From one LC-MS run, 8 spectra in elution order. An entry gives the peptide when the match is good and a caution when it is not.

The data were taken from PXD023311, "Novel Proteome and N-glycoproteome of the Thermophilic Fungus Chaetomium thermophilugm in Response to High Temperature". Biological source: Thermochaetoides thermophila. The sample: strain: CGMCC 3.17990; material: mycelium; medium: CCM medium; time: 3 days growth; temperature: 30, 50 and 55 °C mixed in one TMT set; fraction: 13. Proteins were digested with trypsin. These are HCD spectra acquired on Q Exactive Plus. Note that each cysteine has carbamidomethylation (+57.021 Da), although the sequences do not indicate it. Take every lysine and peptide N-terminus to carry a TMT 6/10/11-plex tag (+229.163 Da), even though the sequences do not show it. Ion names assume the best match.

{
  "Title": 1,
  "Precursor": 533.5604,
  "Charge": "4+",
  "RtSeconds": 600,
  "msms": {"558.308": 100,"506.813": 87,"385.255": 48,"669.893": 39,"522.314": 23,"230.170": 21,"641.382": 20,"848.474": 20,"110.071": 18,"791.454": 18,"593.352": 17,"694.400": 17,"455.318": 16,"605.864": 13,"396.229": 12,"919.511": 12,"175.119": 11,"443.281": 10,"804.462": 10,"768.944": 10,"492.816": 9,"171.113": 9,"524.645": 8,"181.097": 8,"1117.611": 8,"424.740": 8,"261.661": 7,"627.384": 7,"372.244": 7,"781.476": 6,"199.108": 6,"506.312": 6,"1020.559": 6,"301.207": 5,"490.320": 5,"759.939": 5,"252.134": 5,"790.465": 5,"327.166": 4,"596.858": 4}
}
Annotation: 175.119 (y1 +R), 385.255 (y3 +PL), 522.314 (y4 +H), 261.661 (y4 2+), 593.352 (y5 +A), 694.400 (y6 +T), 791.454 (y7 +P), 396.229 (y7 2+), 848.474 (y8 +G), 424.740 (y8 2+), 919.511 (y9 +A), 1020.559 (y10 +T), 1117.611 (y11 +P), 524.645 (y13 3+ +PK), 301.207 (b1 +A), 372.244 (b2 +A), 443.281 (b3 +A), 558.308 (b4 +D), 506.813 (b6 2+ +PK), 605.864 (b8 2+ +PT), 641.382 (b9 2+ +A), 669.893 (b10 2+ +G), 768.944 (b12 2+ +PT), 804.462 (b13 2+ +A), 596.858 (b8-H2O 2+), 759.939 (b12-H2O 2+), 171.113 (int PT-CO), 181.097 (int PT-H2O), 199.108 (int PT), 327.166 (int PTAG), 455.318 (int PK), 781.476 (int PKPTAG), 110.071 (imm. H), 230.170 (intact tag)
Call: AAADPKPTAGPTAHPLR selected as M+2
Reliability: high
Molecular formula: C89[13C]8H159N25[15N]2O26
Backbone bonds with an ion: 14 of 16
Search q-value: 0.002
Organism: Chaetomium thermophilum

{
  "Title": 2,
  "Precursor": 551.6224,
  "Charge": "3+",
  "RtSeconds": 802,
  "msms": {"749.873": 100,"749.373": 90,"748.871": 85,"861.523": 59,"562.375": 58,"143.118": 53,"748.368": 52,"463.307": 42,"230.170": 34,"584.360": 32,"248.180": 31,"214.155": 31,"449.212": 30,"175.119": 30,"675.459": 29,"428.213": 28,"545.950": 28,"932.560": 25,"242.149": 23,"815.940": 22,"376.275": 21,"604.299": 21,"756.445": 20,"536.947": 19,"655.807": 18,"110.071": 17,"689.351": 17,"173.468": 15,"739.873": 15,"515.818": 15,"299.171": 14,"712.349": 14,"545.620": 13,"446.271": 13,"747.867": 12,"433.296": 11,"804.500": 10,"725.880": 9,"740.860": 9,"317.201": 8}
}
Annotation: no assignments
Call: not identified

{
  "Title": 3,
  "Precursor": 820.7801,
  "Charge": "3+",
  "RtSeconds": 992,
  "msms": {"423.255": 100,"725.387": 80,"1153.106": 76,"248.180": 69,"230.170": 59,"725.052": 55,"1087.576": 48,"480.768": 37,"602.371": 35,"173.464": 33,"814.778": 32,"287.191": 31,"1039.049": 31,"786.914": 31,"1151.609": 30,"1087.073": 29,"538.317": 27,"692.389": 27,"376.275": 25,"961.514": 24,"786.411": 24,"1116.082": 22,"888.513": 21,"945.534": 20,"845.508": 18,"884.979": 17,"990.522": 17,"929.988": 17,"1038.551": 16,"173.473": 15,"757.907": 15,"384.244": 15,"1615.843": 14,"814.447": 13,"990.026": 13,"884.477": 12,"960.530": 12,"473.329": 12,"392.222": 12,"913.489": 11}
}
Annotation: 376.275 (y1 +K), 602.371 (y3 +PE), 845.508 (y5 +SR), 423.255 (y5 2+), 960.530 (y6 +D), 480.768 (y6 2+), 757.907 (y12 2+), 786.411 (y13 2+ +G), 884.477 (y15 2+ +PV), 961.514 (y17 2+ +PG), 990.026 (y18 2+ +G), 1038.551 (y19 2+ +P), 1087.073 (y20 2+ +P), 725.052 (y20 3+), 287.191 (b1 +G), 384.244 (b2 +P), 538.317 (b4 +PG), 692.389 (b6 +PG), 888.513 (b8 +PV), 945.534 (b9 +G), 814.447 (parent-H2O 3+), 814.778 (parent-NH3 3+), 230.170 (intact tag), 725.387 (y20 3+ 13C), 786.914 (y13 2+ 13C), 884.979 (y15 2+ 13C), 990.522 (y18 2+ 13C), 1039.049 (y19 2+ 13C), 1087.576 (y20 2+ 13C)
Call: GPPGPGPVGPGSVVDDSRPEK selected as M+1
Reliability: high
Molecular formula: C102[13C]8H177N27[15N]2O34
Backbone bonds with an ion: 11 of 20
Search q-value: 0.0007
Organism: Chaetomium thermophilum

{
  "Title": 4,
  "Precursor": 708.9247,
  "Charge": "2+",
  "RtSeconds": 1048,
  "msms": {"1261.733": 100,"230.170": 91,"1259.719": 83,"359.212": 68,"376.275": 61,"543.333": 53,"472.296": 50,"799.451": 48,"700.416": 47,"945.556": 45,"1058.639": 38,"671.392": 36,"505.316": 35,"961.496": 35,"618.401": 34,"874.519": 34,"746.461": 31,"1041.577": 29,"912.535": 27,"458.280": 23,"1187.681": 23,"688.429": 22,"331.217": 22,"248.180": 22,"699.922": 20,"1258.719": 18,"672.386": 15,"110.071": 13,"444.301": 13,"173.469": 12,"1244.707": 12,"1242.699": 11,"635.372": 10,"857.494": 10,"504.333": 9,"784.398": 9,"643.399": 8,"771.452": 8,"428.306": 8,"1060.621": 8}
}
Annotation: 376.275 (y1 +K), 505.316 (y2 +Q(deam)), 618.401 (y3 +I), 746.461 (y4 +Q), 874.519 (y5 +Q), 945.556 (y6 +A), 1058.639 (y7 +L), 359.212 (b1 +E), 472.296 (b2 +L), 543.333 (b3 +A), 671.392 (b4 +Q), 799.451 (b5 +Q), 912.535 (b6 +I), 1041.577 (b7 +Q(deam)), 857.494 (y5-NH3), 331.217 (a1), 444.301 (a2), 643.399 (a4), 771.452 (a5), 699.922 (parent-H2O 2+), 700.416 (parent-NH3 2+), 230.170 (intact tag)
Call: ELAQQIQ(deam)K
Reliability: high
Molecular formula: C57[13C]8H111N13[15N]2O19
Backbone bonds with an ion: 7 of 7
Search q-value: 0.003
Organism: Chaetomium thermophilum

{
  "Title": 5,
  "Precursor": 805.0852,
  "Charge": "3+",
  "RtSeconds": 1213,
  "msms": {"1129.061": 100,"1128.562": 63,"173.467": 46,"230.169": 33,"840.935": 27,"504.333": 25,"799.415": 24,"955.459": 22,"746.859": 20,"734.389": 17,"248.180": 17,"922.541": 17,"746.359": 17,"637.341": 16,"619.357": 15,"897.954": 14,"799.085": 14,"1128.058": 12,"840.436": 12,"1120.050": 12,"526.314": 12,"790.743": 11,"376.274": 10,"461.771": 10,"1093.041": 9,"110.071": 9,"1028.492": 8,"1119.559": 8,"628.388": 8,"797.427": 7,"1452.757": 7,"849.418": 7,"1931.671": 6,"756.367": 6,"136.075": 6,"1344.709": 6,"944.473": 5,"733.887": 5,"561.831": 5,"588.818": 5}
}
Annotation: 376.274 (y1 +K), 504.333 (y2 +Q), 619.357 (y3 +D), 734.389 (y4 +D), 746.359 (y11 2+), 922.541 (b4), 461.771 (b4 2+), 561.831 (b6 2+ +VT), 840.436 (b11 2+), 897.954 (b12 2+ +D), 955.459 (b13 2+ +D), 799.085 (parent-H2O 3+), 799.415 (parent-NH3 3+), 136.075 (imm. Y), 230.169 (intact tag), 746.859 (y11 2+ 13C)
Call: GKYDVTSSFVDDDQK with a sodium ion in place of a proton (+21.982 Da); the site is not settled
Reliability: low

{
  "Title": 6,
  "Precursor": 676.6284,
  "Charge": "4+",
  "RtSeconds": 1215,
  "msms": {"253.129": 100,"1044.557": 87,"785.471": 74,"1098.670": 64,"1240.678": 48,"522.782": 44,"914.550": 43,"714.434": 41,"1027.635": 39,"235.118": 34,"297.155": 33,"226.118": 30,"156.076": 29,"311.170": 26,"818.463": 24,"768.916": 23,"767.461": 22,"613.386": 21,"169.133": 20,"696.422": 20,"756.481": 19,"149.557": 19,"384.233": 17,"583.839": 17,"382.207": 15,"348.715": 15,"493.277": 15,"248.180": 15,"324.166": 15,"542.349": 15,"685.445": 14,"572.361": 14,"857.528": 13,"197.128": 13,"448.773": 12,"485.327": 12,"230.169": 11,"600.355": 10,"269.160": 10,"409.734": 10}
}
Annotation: 818.463 (y8), 409.734 (y8 2+), 1044.557 (y10 +PE), 522.782 (y10 2+), 1240.678 (y12 +PV), 768.916 (y16 2+), 485.327 (b3 +AAL), 542.349 (b4 +G), 613.386 (b5 +A), 714.434 (b6 +T), 785.471 (b7 +A), 696.422 (b6-H2O), 767.461 (b7-H2O), 226.118 (int APG), 297.155 (int APGA), 311.170 (int PVN), 382.207 (int APVN), 493.277 (int PGAAPV), 230.169 (intact tag)
Call: AALGATAPVNAPGAAPVPEGPLAHAPR selected as M+1
Reliability: fairly high
Molecular formula: C118[13C]4H197N34[15N]O34
Backbone bonds with an ion: 9 of 26
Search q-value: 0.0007
Organism: Chaetomium thermophilum

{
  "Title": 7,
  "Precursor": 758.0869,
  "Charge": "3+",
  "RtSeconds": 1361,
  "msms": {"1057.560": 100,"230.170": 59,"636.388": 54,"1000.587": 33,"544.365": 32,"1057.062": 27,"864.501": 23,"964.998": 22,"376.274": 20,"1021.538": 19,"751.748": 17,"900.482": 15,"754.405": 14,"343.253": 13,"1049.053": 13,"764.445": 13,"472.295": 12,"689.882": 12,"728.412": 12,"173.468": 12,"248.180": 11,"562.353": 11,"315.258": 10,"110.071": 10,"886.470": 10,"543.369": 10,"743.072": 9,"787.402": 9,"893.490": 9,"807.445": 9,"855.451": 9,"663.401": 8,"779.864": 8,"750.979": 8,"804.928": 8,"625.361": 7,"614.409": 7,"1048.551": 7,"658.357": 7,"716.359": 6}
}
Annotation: 376.274 (y1 +K), 562.353 (y2 +W), 663.401 (y3 +T), 764.445 (y4 +T), 893.490 (y5 +E), 807.445 (y9 2+), 900.482 (y11 2+ +GE), 964.998 (y12 2+ +E), 343.253 (b1 +I), 472.295 (b2 +E), 658.357 (b4 +GE), 625.361 (b7 2+ +SFK), 689.882 (b8 2+ +E), 754.405 (b9 2+ +E), 804.928 (b10 2+ +T), 855.451 (b11 2+ +T), 315.258 (a1), 751.748 (parent-H2O 3+), 230.170 (intact tag)
Call: IEGESFKEETTWK selected as M+1
Reliability: high
Molecular formula: C95[13C]12H166N19[15N]3O31
Backbone bonds with an ion: 9 of 12
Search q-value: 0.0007
Organism: Chaetomium thermophilum

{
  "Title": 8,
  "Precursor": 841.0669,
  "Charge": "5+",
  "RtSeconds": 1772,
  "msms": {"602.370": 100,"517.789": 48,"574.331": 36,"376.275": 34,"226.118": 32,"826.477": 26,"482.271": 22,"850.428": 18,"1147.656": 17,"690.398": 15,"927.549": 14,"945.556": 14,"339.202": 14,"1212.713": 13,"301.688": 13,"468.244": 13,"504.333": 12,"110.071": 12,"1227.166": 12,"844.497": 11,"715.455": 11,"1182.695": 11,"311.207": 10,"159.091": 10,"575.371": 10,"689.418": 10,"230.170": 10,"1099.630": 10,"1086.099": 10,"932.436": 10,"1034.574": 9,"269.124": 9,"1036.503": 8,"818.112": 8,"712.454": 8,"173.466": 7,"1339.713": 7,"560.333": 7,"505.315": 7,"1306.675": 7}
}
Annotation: 376.275 (y1 +K), 505.315 (y2 +E), 602.370 (y3 +P), 301.688 (y3 2+), 715.455 (y4 +I), 844.497 (y5 +E), 1182.695 (y9), 689.418 (b4), 826.477 (b5 +H), 482.271 (b6 2+ +H), 1034.574 (b7 +A), 517.789 (b7 2+), 1147.656 (b8 +I), 574.331 (b8 2+), 818.112 (b19 3+), 1339.713 (b21 2+ +PE), 226.118 (int QP), 339.202 (int PQL), 468.244 (int EPQL), 110.071 (imm. H), 159.091 (imm. W), 230.170 (intact tag)
Call: QIFAHHAIPPWERPFIPGQPEPQLPAGIEIPEK selected as M+3
Reliability: fairly high
Molecular formula: C193[13C]8H303N47[15N]2O49
Backbone bonds with an ion: 13 of 32
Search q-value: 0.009
Organism: Chaetomium thermophilum